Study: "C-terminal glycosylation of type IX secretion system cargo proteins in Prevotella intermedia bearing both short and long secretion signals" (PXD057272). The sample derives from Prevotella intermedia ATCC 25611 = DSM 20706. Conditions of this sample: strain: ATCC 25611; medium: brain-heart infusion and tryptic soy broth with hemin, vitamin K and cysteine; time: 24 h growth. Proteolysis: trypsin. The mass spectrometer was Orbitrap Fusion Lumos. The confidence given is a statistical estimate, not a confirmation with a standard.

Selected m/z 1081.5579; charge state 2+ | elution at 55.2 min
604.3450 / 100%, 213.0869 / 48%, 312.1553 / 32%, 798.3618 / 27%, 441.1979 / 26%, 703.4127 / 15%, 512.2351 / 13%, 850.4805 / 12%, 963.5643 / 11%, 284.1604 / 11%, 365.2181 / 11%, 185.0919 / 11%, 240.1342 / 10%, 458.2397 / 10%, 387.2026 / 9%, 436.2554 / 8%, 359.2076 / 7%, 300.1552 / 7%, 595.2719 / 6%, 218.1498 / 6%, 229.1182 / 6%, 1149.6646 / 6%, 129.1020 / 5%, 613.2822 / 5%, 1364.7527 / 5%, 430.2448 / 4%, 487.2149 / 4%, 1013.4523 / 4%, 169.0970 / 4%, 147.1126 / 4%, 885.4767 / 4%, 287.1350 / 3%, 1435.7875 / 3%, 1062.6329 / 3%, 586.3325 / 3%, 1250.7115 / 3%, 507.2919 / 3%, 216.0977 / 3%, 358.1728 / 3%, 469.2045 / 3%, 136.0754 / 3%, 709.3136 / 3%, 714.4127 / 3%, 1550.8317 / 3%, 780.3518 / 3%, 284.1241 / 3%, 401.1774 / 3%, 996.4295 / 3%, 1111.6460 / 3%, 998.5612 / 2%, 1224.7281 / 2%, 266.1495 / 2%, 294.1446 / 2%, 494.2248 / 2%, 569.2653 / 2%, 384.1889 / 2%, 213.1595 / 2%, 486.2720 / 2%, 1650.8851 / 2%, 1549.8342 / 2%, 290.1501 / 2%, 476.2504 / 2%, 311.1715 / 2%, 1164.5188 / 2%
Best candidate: (+26)-DAVEATNANTSVIFVPAAFAK (confidence 0.85)
Monoisotopic mass: 2161.1055 Da | Precursor mass error: -2.0 ppm | Explained intensity: 90% | Bond coverage: 19 of 20 | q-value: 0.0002 | Residues whose order the peaks leave open: D1-A2
Fragment matches:
y1-H2O 129.1020
y1 147.1126
int(PA) 169.0970
a2 185.0919
b2 213.0869
int(VI) 213.1595
int(TN) 216.0977
y2 218.1498
int(VE) 229.1182
int(PAA) 240.1342
a3 284.1604
int(ATN) 287.1350
int(AAF) 290.1501
b3-H2O 294.1446
int(AVE) 300.1552
b3 312.1553
int(ATNA) 358.1728
y3 365.2181
int(PAAF) 387.2026
int(TNAN) 401.1774
y4 436.2554
b4 441.1979
int(PAAFA) 458.2397
b5-H2O 494.2248
y5 507.2919
b5 512.2351
b6-H2O 595.2719
y6 604.3450
b6 613.2822
y7 703.4127
b7-H2O 709.3136
b8-H2O 780.3518
b8 798.3618
y8 850.4805
y9 963.5643
b10-NH3 996.4295
b10 1013.4523
y10 1062.6329
y11 1149.6646
y12 1250.7115
y13 1364.7527
y14 1435.7875
y15 1549.8342
y15 M+1 1550.8317
y16 1650.8851